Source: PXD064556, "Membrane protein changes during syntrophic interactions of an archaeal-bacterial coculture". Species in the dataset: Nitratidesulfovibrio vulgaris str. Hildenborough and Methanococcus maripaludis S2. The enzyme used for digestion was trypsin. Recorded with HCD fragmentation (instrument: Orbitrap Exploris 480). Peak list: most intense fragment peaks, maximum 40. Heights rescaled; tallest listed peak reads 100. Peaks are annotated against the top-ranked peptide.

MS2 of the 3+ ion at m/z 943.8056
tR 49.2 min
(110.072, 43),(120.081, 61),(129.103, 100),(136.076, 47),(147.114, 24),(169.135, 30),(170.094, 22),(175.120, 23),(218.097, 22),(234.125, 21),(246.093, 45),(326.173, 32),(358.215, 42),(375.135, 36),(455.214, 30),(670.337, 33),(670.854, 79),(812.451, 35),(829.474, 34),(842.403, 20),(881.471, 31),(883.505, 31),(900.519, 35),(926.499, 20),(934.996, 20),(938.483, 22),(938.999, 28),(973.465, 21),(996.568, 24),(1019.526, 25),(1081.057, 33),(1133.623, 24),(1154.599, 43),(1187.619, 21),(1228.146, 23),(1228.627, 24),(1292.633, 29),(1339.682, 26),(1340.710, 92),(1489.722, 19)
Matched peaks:
y1 +K: 147.114
y10: 1187.619
y15++: 881.471
y16++ +D: 938.999
y19++ +GNL: 1081.057
y20++ +F: 1154.599
y21++ +F: 1228.146
y22++ +E: 1292.633
b2 +NM: 246.093
b3 +E: 375.135
y1-H2O: 129.103
a2: 218.097
imm F: 120.081
imm Y: 136.076
Sequence: NMEFFGNLDYANILDDERAVELLK
P(correct): 90%
PTMs: none
Matched intensity: 40%
Backbone bonds with an ion: 8 of 23
Taxon: Methanococcus maripaludis
Observed mass: 2828.395 Da
Residues whose order the peaks leave open: N1-M2, G6-L8, Y10-L14, D15-L23